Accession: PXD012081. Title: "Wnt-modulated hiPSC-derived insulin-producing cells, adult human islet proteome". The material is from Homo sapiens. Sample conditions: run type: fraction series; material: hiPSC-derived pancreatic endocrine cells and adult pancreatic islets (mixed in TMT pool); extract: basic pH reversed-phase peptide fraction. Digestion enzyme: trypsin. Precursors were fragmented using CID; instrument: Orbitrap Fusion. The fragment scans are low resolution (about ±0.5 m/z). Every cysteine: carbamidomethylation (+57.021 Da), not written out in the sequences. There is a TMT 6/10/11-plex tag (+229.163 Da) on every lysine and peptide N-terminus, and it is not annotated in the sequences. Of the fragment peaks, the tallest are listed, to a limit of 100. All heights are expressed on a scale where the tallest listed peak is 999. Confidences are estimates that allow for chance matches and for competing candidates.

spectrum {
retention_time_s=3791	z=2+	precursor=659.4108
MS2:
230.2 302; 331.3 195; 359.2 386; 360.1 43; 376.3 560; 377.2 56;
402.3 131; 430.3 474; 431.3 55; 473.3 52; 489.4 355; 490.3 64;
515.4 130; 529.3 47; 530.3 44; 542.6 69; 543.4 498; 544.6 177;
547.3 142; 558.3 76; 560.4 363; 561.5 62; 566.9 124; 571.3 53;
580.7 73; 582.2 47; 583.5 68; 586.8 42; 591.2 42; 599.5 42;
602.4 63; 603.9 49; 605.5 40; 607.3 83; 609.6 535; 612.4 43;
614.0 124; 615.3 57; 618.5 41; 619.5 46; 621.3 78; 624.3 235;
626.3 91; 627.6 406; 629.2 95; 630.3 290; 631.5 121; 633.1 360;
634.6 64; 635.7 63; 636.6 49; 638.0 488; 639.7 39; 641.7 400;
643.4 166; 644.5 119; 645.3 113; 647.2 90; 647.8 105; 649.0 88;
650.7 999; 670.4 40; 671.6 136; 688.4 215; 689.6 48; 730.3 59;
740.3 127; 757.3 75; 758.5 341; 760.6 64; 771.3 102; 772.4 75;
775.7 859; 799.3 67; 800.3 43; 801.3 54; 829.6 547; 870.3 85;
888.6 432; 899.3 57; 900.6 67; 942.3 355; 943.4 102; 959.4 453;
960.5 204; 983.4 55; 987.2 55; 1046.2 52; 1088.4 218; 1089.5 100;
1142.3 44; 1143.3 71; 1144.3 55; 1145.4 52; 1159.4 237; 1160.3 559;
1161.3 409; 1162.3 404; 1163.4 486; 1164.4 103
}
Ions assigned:
331.3 a1+
359.2 b1+
360.1 b1+ 13C
376.3 y1+
377.2 y1+ 13C
402.3 a2+
430.3 b2+
431.3 b2+ 13C
489.4 y2+
490.3 y2+ 13C
515.4 a3+
543.4 b3+
560.4 y3+
561.5 y3+ 13C
602.4 a4+
612.4 b4-H2O+
630.3 b4+
631.5 b4+ 13C
650.7 precursor-H2O++
688.4 y4+
758.5 b5+
775.7 y5+
829.6 b6+
888.6 y6+
959.4 y7+
960.5 y7+ 13C
Interpretation: EALSQALK (almost certain)
PTMs: only the fixed ones; Calculated mass: 1316.8069 Da; Order not shown by the fragments: none